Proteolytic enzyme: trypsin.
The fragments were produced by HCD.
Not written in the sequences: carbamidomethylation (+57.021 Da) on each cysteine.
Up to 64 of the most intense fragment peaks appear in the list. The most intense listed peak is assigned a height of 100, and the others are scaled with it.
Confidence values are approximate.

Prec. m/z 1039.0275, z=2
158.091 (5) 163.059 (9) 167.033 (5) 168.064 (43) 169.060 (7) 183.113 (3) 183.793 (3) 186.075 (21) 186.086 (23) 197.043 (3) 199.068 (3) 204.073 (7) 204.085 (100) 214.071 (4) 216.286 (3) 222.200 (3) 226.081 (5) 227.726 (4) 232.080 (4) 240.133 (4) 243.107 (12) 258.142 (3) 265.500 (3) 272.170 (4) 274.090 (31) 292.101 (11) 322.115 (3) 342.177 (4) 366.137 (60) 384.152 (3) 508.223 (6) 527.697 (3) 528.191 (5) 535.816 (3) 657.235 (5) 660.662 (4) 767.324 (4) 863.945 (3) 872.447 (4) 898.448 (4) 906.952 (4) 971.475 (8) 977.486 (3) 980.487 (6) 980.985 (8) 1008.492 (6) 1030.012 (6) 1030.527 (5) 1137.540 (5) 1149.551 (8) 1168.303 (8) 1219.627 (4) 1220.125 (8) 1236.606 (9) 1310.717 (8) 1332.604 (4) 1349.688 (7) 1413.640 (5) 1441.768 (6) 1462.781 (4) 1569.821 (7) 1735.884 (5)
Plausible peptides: {"NAGVEGSLIVEKIMQSSSEV": 0.99}
Molecular formula: C87H149N23O33S
Theoretical neutral mass: 2076.0409 Da
Mass error: -0.2 ppm
Intensity explained: 30%
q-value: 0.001
Measured neutral mass: 2076.040 Da
Labelled peaks:
186.086 b2
243.107 b3
1236.606 y11
1310.717 b13
971.475 b19-H2O²⁺
980.985 b19²⁺ 13C
169.060 b2-NH3
1349.688 y12
1569.821 b15
1441.768 b14
508.223 y5
1008.492 y9
1030.012 parent-H2O²⁺
980.487 b19²⁺
158.091 a2
1137.540 y10
1735.884 y16
226.081 b3-NH3
872.447 b17²⁺
1462.781 y13
342.177 b4
767.324 y7
240.133 int(GSL-H2O)
906.952 b18-H2O²⁺
863.945 b17-NH3²⁺
258.142 int(GSL)